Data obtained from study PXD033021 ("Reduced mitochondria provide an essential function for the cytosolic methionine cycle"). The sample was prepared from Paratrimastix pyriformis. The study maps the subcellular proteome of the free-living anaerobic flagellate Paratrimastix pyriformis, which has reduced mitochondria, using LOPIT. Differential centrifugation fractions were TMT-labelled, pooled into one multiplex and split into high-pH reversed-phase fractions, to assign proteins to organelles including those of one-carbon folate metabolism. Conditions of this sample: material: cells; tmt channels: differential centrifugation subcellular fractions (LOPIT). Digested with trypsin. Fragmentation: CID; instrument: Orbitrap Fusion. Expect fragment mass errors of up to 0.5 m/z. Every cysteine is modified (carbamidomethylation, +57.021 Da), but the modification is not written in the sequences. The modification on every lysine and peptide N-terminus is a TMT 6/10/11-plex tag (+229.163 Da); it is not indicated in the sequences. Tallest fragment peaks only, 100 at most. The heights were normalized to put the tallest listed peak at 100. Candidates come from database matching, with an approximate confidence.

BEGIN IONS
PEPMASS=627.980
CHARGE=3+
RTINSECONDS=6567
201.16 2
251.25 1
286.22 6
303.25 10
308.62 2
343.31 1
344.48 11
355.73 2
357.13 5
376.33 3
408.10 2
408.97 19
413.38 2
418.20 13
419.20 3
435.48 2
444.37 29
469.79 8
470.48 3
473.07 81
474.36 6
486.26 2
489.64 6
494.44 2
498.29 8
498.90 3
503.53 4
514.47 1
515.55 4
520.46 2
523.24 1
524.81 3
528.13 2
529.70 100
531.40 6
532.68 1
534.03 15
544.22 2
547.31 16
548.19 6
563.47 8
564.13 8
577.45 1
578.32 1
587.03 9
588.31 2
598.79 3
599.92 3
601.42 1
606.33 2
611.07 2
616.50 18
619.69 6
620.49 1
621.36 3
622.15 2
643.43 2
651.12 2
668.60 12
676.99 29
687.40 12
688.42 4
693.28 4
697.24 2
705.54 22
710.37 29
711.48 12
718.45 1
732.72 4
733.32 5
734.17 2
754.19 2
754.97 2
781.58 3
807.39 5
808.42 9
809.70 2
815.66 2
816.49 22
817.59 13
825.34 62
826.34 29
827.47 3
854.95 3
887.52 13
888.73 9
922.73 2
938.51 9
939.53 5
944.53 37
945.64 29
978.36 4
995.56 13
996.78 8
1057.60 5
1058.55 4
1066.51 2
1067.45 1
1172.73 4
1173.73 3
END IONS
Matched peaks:
* 286.22 = y2-NH3
* 303.25 = y2
* 344.48 = b4^2
* 408.97 = b5^2
* 418.20 = y3
* 419.20 = y3 M+1
* 444.37 = b6^2
* 469.79 = y7^2
* 473.07 = b7^2
* 498.29 = y8^2
* 529.70 = b8^2
* 534.03 = y9^2
* 547.31 = y4
* 548.19 = y4 M+1
* 587.03 = b9^2
* 616.50 = b3
* 668.60 = b10^2
* 687.40 = b4
* 688.42 = b4 M+1
* 693.28 = y5-NH3
* 710.37 = y5
* 711.48 = y5 M+1
* 807.39 = y6-H2O
* 808.42 = y6-NH3
* 816.49 = b5
* 817.59 = b5 M+1
* 825.34 = y6
* 826.34 = y6 M+1
* 887.52 = b6
* 938.51 = y7
* 939.53 = y7 M+1
* 944.53 = b7
* 995.56 = y8
* 1057.60 = b8
* 1058.55 = b8 M+1
* 1066.51 = y9
* 1067.45 = y9 M+1
* 1172.73 = b9
* 1173.73 = b9 M+1
First choice: LCLAEAGIDYEDQR (99%)
Modified residues: only the fixed ones
Elemental formula: C77[13C]4H129N20[15N]O28S
Calculated mass: 1880.9141 Da
Matched intensity: 72%
Bonds covered: 10 of 13
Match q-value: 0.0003
Species: Paratrimastix pyriformis